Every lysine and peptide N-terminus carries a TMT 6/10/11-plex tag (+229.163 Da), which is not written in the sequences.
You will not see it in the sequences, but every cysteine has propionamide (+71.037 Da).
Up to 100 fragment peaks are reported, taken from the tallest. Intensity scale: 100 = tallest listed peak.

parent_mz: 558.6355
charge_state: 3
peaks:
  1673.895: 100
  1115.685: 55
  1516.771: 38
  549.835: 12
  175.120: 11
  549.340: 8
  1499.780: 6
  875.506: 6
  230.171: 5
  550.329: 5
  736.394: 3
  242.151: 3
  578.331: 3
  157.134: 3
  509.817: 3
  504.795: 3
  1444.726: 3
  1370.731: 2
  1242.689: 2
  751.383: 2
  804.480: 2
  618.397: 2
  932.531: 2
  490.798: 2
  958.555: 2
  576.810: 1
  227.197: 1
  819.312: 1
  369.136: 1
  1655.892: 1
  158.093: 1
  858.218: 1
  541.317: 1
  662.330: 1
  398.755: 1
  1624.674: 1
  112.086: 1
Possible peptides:
1) YEKEFSQER (confidence 90%)
Modified residues: only the fixed ones
Species: Mus musculus
Measured neutral mass: 1672.885 Da
Assigned peaks:
| m/z | ion |
|---|---|
| 175.120 | y1 |
| 576.810 | y7++ |
| 504.795 | b4++ |
| 578.331 | b5++ |
| 1242.689 | b6 |
| 1370.731 | b7 |
| 1499.780 | b8 |
| 158.093 | y1-NH3 |
| 1673.895 | precursor |
| 112.086 | R-NH3 immonium |
| 230.171 | whole tag |

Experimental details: The sample analysed here came from Mus musculus. Conditions of this sample: material: brain myelin; mixed conditions: wild type and FA2H knockout at 6, 13 and 17 months. The proteins underwent trypsin digestion. The mass spectrometer was LTQ Orbitrap Velos. Where isotope peaks gave a fragment's charge, it was converted to its singly charged m/z.